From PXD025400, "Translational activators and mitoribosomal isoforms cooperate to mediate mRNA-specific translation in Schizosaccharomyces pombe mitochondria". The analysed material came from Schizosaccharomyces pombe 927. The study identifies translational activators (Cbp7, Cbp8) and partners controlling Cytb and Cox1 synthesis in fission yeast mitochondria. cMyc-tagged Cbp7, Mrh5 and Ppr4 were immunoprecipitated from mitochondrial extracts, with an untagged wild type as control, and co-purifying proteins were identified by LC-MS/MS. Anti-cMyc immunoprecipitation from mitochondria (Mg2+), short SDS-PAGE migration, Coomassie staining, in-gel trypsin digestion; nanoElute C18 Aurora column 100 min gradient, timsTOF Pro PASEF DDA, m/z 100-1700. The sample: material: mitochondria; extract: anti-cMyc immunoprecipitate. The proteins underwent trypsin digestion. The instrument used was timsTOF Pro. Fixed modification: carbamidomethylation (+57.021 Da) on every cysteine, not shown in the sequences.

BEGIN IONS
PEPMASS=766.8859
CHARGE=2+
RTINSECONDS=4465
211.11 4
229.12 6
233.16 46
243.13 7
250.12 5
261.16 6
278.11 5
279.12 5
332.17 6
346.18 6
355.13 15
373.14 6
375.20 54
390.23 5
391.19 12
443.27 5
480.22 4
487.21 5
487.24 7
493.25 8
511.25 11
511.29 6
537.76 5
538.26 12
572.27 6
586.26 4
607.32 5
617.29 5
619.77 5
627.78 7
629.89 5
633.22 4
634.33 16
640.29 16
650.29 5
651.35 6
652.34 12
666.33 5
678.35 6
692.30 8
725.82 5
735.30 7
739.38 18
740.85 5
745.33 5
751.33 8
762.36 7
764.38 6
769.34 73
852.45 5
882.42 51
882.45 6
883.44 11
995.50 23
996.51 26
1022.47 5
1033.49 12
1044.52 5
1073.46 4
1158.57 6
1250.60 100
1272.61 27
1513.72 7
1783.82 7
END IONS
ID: FINYLIEENYSK (99%)
Modifications: none
Formula: C72H105N15O22
Theoretical neutral mass: 1531.7559 Da
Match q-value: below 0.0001
Organism: Schizosaccharomyces pombe
Fragment annotation: y4 at 511.25, y5 at 640.29, y6 at 769.34, y7 at 882.42, y8 at 995.50, y9 at 1158.57, y10 at 1272.61, b2 at 261.16, b3 at 375.20, b4 at 538.26, b5 at 651.35, y4-18 at 493.25, y6-18 at 751.33, b5-17 at 634.33, a2 at 233.16, y8 13C at 996.51